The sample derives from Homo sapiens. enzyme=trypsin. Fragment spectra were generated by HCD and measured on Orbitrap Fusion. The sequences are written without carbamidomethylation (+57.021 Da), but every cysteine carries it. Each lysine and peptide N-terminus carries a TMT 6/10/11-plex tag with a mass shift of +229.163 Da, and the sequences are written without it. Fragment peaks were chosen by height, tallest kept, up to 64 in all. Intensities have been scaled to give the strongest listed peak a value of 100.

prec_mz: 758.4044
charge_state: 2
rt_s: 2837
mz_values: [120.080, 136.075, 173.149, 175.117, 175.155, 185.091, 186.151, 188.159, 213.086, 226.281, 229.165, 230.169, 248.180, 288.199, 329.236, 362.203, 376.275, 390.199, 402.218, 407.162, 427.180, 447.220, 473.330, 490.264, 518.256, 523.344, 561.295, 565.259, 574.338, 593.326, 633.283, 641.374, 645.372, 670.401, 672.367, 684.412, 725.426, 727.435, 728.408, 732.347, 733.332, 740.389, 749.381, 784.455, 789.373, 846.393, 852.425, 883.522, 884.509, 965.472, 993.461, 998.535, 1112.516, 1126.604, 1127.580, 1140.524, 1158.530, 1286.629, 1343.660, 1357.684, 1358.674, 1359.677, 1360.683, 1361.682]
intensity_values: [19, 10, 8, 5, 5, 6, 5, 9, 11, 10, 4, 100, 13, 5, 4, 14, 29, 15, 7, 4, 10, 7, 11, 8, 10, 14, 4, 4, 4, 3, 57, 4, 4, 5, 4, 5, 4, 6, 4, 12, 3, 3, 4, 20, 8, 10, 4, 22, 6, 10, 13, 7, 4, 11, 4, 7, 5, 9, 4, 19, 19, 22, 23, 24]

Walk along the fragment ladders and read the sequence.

A neutral mass of 1514.794 Da follows from the precursor at m/z 758.4044 with charge 2+.

y-ion ladder, read starting at the C-terminus, from H2O plus a proton (19.018):
y1 376.275: +357.257 = K(+229.16)
y2 523.344: +147.069 = F
y3 670.401: +147.057 = F
y4 727.435: +57.034 = G
y5 784.455: +57.020 = G
y6 883.522: +99.067 = V
y7 998.535: +115.013 = D
y 1126.604: +128.069 = a gap consistent with Q, or A + G
Delta (MH+ - last y): 389.20 = C(+57.02) with the terminal +229.16

b ions: N-terminus first, starting mass one proton (1.007):
b1 390.199: +389.192 = C(+57.02) with the terminal +229.16
b2 447.220: +57.021 = G
b3 518.256: +71.036 = A
b4 633.283: +115.027 = D
b5 732.347: +99.064 = V
b6 789.373: +57.026 = G
b7 846.393: +57.020 = G
b8 993.461: +147.068 = F
b9 1140.524: +147.063 = F
Remaining mass between the last b ion and MH+ - H2O: 357.27 = K(+229.16)

The peptide in the match is CGADVGGFFK, at 1514.796 Da by calculation.

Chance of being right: 99%
Annotated peaks: 120.080 -> imm. F, 230.169 -> cleaved tag, 362.203 -> a1, 376.275 -> y1, 390.199 -> b1, 447.220 -> b2, 490.264 -> a3, 518.256 -> b3, 523.344 -> y2, 633.283 -> b4, 670.401 -> y3, 727.435 -> y4, 732.347 -> b5, 784.455 -> y5, 789.373 -> b6, 846.393 -> b7, 883.522 -> y6, 965.472 -> a8, 993.461 -> b8, 998.535 -> y7, 1126.604 -> y9, 1140.524 -> b9